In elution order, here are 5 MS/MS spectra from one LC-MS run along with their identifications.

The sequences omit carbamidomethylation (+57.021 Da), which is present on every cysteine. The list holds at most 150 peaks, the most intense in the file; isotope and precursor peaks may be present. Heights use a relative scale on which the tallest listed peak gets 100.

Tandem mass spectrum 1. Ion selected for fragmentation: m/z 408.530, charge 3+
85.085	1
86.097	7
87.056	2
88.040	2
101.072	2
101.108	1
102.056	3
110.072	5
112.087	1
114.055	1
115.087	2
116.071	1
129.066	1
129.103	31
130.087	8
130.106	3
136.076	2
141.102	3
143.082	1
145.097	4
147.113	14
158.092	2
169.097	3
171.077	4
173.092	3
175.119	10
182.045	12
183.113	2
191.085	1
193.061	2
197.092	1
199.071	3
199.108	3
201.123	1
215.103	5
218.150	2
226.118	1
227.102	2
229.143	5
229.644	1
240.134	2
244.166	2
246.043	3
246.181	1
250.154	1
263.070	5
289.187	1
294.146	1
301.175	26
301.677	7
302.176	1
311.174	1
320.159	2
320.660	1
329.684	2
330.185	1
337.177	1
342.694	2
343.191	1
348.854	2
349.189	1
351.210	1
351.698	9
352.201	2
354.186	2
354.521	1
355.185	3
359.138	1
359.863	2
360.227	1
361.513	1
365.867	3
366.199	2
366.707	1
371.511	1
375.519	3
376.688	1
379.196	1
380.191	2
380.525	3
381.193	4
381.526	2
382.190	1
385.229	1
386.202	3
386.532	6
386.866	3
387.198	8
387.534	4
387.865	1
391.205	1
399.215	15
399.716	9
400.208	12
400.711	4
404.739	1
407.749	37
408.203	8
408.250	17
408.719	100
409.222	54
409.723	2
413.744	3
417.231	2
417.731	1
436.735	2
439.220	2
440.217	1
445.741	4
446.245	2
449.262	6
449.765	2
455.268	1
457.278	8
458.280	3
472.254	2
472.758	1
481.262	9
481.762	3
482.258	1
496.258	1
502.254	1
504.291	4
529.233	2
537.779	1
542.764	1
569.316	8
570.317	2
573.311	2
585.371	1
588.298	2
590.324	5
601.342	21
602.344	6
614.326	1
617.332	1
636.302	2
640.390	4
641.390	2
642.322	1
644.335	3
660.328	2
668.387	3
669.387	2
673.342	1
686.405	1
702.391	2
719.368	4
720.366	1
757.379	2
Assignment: DM[+15.9949]AGTM[+15.9949]KPAAAK
Est. probability: 0.99
Calculated mass: 1222.5686 Da | Cleavages seen: 10 of 11 | Measured neutral mass: 1222.568 Da
Annotated peaks: [(129.103, "y1-H2O"), (147.113, "y1"), (481.262, "y10^2"), (130.087, "y1-NH3"), (457.278, "y5"), (387.198, "precursor-CH4SO^3"), (449.262, "y10-CH4SO^2"), (229.143, "y5^2"), (263.070, "b2"), (445.741, "y9^2"), (387.534, "precursor-CH4SO^3 M+1"), (145.097, "y3^2"), (481.762, "y10^2 M+1"), (130.106, "y1-H2O M+1"), (199.071, "b2-CH4SO"), (458.280, "y5 M+1"), (413.744, "y9-CH4SO^2"), (449.765, "y10-CH4SO^2 M+1"), (88.040, "a1"), (218.150, "y2"), (436.735, "y9-H2O^2"), (472.254, "y10-H2O^2"), (446.245, "y9^2 M+1"), (417.231, "y8^2"), (101.108, "imm K"), (366.707, "y7^2"), (289.187, "y3"), (472.758, "y10-H2O^2 M+1"), (229.644, "y5^2 M+1"), (201.123, "y2-NH3"), (417.731, "y8^2 M+1"), (585.371, "y6"), (360.227, "y4"), (387.865, "precursor-CH4SO^3 M+2")]

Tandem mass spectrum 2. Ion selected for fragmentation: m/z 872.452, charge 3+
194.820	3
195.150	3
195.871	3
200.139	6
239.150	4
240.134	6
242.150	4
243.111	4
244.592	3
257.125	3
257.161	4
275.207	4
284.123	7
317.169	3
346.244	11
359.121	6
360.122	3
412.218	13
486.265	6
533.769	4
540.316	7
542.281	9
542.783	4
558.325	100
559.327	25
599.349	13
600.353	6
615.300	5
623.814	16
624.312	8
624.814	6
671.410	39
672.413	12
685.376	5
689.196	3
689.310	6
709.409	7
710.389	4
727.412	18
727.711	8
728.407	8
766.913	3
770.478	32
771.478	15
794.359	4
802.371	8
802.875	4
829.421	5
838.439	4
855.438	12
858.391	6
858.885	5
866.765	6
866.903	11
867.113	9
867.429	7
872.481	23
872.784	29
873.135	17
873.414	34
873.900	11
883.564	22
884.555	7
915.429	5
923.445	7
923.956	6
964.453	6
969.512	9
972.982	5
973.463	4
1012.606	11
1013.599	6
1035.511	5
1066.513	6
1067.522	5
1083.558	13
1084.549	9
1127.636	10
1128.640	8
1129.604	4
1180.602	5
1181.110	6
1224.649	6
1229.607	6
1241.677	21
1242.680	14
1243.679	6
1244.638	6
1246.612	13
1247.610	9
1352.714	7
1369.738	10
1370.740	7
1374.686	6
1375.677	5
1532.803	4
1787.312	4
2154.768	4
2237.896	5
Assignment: KQTQLQQNNYQNDELVIPDAKK
Est. probability: 0.99
Calculated mass: 2614.3351 Da | Cleavages seen: 16 of 21 | Organism: Saccharomyces cerevisiae | Measured neutral mass: 2614.334 Da
Annotated peaks: [(558.325, "y5"), (671.410, "y6"), (770.478, "y7"), (559.327, "y5 M+1"), (883.564, "y8"), (1241.677, "y11"), (727.412, "b6"), (623.814, "b10^2"), (771.478, "y7 M+1"), (1242.680, "y11 M+1"), (412.218, "internal PDAK"), (599.349, "b5"), (1246.612, "b10"), (1083.558, "b9"), (672.413, "y6 M+1"), (866.903, "b14^2"), (1012.606, "y9"), (346.244, "y3"), (1127.636, "y10"), (1369.738, "y12"), (542.281, "b9^2"), (1247.610, "b10 M+1"), (969.512, "b8"), (1128.640, "y10 M+1"), (624.312, "b10^2 M+1"), (802.371, "b13^2"), (1370.740, "y12 M+1"), (1352.714, "y12-NH3"), (284.123, "internal PDA"), (540.316, "y5-H2O"), (923.445, "b15^2"), (709.409, "b6-H2O"), (359.121, "internal NDE"), (1224.649, "y11-NH3"), (600.353, "b5 M+1"), (1374.686, "b11"), (858.391, "b14-NH3^2"), (200.139, "internal AK"), (240.134, "b2-NH3"), (486.265, "b4"), (1243.679, "y11 M+2"), (964.453, "b16-NH3^2"), (1229.607, "b10-NH3"), (624.814, "b10^2 M+2"), (858.885, "b14-NH3^2 M+1"), (615.300, "b10-NH3^2"), (685.376, "y12^2"), (972.982, "b16^2"), (1532.803, "y13"), (802.875, "b13^2 M+1"), (275.207, "y2"), (838.439, "b7-NH3"), (257.161, "b2"), (710.389, "b6-NH3"), (239.150, "b2-H2O"), (242.150, "internal QL"), (542.783, "b9^2 M+1"), (243.111, "internal QN"), (533.769, "b9-NH3^2"), (766.913, "y13^2"), (360.122, "internal NDE M+1"), (257.125, "internal QQ")]

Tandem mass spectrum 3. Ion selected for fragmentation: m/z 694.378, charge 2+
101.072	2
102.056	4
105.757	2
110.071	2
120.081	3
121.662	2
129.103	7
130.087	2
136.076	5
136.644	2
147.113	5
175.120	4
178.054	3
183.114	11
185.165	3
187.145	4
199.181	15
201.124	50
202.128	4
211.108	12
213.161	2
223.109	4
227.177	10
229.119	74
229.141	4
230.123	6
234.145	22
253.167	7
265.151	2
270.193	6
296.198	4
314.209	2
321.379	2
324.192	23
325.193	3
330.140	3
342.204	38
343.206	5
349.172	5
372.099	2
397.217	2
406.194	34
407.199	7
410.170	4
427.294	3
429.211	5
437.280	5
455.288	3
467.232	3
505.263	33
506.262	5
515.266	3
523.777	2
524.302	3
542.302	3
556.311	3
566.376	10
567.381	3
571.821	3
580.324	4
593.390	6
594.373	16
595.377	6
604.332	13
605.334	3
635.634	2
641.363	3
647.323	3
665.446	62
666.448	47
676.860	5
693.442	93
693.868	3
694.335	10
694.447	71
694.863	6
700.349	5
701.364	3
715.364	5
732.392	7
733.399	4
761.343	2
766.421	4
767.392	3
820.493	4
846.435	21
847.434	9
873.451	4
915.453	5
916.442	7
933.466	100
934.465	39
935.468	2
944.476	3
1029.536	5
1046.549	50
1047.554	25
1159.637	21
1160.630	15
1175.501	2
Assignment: EVLLSNQVVGDSK
Est. probability: 0.99
Calculated mass: 1386.7355 Da | Cleavages seen: 11 of 12 | Organism: Saccharomyces cerevisiae | Measured neutral mass: 1386.741 Da
Annotated peaks: [(933.466, "y9"), (229.119, "b2"), (1046.549, "y10"), (201.124, "a2"), (934.465, "y9 M+1"), (342.204, "b3"), (406.194, "y4"), (505.263, "y5"), (1047.554, "y10 M+1"), (324.192, "b3-H2O"), (234.145, "y2"), (846.435, "y8"), (1159.637, "y11"), (199.181, "internal LL-CO"), (604.332, "y6"), (211.108, "b2-H2O"), (227.177, "internal LL"), (847.434, "y8 M+1"), (129.103, "y1-H2O"), (407.199, "y4 M+1"), (916.442, "y9-NH3"), (732.392, "y7"), (230.123, "b2 M+1"), (349.172, "y3"), (147.113, "y1"), (915.453, "y9-H2O"), (343.206, "b3 M+1"), (437.280, "b4-H2O"), (429.211, "internal SNQV"), (506.262, "y5 M+1"), (715.364, "y7-NH3"), (580.324, "y11^2"), (733.399, "y7 M+1"), (202.128, "a2 M+1"), (102.056, "a1"), (185.165, "internal VL-CO"), (605.334, "y6 M+1"), (427.294, "a4"), (515.266, "y10-NH3^2"), (467.232, "y9^2"), (455.288, "b4"), (330.140, "internal SNQ"), (767.392, "b7-NH3"), (325.193, "b3-H2O M+1"), (213.161, "internal VL"), (523.777, "y10^2"), (130.087, "y1-NH3"), (935.468, "y9 M+2"), (314.209, "a3"), (101.072, "imm Q")]

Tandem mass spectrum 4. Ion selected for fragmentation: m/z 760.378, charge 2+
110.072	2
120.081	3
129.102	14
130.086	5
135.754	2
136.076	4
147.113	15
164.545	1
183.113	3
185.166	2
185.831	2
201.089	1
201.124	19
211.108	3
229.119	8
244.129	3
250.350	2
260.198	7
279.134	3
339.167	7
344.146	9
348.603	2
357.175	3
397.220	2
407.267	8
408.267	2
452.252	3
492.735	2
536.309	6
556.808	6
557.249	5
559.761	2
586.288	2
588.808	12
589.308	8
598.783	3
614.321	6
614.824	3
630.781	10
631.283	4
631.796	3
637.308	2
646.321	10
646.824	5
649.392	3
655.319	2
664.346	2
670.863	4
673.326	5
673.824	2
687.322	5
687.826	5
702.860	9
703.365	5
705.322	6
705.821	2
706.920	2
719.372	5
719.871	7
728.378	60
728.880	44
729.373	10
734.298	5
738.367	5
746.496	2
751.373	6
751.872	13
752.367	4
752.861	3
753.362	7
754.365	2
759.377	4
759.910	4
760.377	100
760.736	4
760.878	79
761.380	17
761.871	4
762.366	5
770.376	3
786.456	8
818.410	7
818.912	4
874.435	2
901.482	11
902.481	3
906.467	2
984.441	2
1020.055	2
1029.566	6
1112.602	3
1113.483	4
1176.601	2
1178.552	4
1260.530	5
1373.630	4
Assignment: DLDM[+15.9949]KDHLEFLK
Est. probability: 0.99
Calculated mass: 1518.7388 Da | Cleavages seen: 11 of 11 | Organism: Saccharomyces cerevisiae | Measured neutral mass: 1518.741 Da
Annotated peaks: [(760.377, "precursor^2"), (760.878, "precursor^2 M+1"), (728.378, "precursor-CH4SO^2"), (728.880, "precursor-CH4SO^2 M+1"), (201.124, "a2"), (761.380, "precursor^2 M+2"), (147.113, "y1"), (129.102, "y1-H2O"), (751.872, "precursor-NH3^2"), (588.808, "y9^2"), (901.482, "y7"), (646.321, "y10^2"), (630.781, "b10^2"), (344.146, "b3"), (702.860, "y11^2"), (407.267, "y3"), (229.119, "b2"), (786.456, "y6"), (589.308, "y9^2 M+1"), (260.198, "y2"), (751.373, "precursor-H2O^2"), (614.321, "y10-CH4SO^2"), (1029.566, "y8"), (556.808, "y9-CH4SO^2"), (536.309, "y4"), (703.365, "y11^2 M+1"), (646.824, "y10^2 M+1"), (687.322, "b11^2"), (557.249, "b9^2"), (130.086, "y1-NH3"), (687.826, "b11^2 M+1"), (734.298, "b6"), (670.863, "y11-CH4SO^2"), (752.367, "precursor-NH3^2 M+1"), (631.283, "b10^2 M+1"), (1373.630, "b11"), (1113.483, "b9"), (244.129, "internal KD"), (649.392, "y5"), (120.081, "imm F"), (614.824, "y10-CH4SO^2 M+1"), (902.481, "y7 M+1"), (211.108, "b2-H2O"), (637.308, "y10-H2O^2"), (110.072, "imm H"), (984.441, "b8"), (1176.601, "y9"), (408.267, "y3 M+1"), (492.735, "b8^2")]

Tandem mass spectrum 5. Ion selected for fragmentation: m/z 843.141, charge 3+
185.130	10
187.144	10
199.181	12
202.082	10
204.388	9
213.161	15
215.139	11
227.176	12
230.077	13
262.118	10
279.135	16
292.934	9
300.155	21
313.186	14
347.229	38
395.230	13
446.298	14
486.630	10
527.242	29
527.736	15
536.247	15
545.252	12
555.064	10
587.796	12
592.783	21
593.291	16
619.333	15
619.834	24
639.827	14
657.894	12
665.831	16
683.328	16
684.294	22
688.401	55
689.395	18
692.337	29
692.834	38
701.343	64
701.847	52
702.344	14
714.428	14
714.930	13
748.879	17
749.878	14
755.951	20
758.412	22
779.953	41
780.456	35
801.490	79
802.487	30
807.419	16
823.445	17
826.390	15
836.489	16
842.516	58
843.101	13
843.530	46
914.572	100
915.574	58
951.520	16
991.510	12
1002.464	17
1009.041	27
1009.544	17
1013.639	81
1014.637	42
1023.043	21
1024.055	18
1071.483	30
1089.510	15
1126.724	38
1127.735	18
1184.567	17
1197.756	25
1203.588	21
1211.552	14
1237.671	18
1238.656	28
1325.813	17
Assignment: ITHSSNFNTSIQALVLINQVTVK
Est. probability: 0.90
Calculated mass: 2526.3806 Da | Cleavages seen: 12 of 22 | Organism: Saccharomyces cerevisiae | Measured neutral mass: 2526.401 Da
Annotated peaks: [(914.572, "y8"), (1013.639, "y9"), (801.490, "y7"), (701.343, "b13^2"), (915.574, "y8 M+1"), (688.401, "y6"), (701.847, "b13^2 M+1"), (1014.637, "y9 M+1"), (1126.724, "y10"), (692.834, "b13-NH3^2"), (347.229, "y3"), (1071.483, "b10-H2O"), (802.487, "y7 M+1"), (692.337, "b13-H2O^2"), (1197.756, "y11"), (592.783, "b11-H2O^2"), (1127.735, "y10 M+1"), (748.879, "b14-H2O^2"), (1184.567, "b11-H2O"), (1325.813, "y12"), (1002.464, "b9"), (665.831, "b12^2"), (807.419, "b15^2"), (1089.510, "b10"), (536.247, "b10-H2O^2"), (213.161, "internal LV"), (313.186, "internal IQA"), (446.298, "y4"), (702.344, "b13^2 M+2"), (199.181, "internal LI-CO"), (227.176, "internal LI"), (545.252, "b10^2"), (215.139, "b2"), (185.130, "internal AL"), (187.144, "a2"), (262.118, "internal NF"), (202.082, "internal SN")]

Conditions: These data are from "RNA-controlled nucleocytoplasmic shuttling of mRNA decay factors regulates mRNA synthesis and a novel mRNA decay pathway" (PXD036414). Species: Saccharomyces cerevisiae. Conditions of this sample: treatment: anti-FLAG pull-down (bait Xrn1-FLAG); extract: SDS-PAGE in-gel tryptic digest. The protease here was trypsin. Fragmentation by HCD; spectra measured on Q Exactive.